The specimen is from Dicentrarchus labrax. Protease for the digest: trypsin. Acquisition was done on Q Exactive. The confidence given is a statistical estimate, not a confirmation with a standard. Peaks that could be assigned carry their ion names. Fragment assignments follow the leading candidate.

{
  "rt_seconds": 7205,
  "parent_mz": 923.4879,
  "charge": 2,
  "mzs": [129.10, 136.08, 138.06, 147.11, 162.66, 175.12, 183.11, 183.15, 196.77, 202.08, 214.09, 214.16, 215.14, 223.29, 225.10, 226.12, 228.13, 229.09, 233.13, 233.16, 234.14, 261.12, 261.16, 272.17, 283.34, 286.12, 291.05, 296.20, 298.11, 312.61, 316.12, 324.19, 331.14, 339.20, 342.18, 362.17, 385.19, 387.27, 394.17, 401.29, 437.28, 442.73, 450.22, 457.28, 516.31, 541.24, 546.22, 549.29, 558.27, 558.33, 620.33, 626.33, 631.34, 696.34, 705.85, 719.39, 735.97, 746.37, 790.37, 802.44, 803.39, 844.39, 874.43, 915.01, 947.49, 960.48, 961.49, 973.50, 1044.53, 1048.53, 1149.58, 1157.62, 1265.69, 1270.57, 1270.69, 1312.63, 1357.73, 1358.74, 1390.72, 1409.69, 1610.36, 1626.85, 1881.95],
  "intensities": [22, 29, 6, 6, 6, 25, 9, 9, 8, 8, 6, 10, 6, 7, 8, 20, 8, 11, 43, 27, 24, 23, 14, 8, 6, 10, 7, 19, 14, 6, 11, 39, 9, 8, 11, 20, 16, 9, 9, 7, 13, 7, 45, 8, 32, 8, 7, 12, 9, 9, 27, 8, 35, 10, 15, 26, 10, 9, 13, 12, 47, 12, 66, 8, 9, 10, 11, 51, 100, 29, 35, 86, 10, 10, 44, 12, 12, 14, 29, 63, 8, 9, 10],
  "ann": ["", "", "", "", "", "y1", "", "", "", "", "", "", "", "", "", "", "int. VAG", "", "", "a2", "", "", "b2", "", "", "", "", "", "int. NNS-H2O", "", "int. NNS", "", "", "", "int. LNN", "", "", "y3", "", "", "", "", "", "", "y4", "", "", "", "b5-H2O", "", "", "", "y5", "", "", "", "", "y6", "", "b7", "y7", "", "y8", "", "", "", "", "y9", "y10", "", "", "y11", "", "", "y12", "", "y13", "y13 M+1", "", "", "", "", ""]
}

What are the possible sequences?
FLNNSILAVAGDDEIVR
Confidence: 0.99

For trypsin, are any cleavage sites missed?
Zero missed sites.

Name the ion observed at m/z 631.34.
The peak at m/z 631.34 belongs to y5, i.e. the last 5 residues (DEIVR), charge 1+.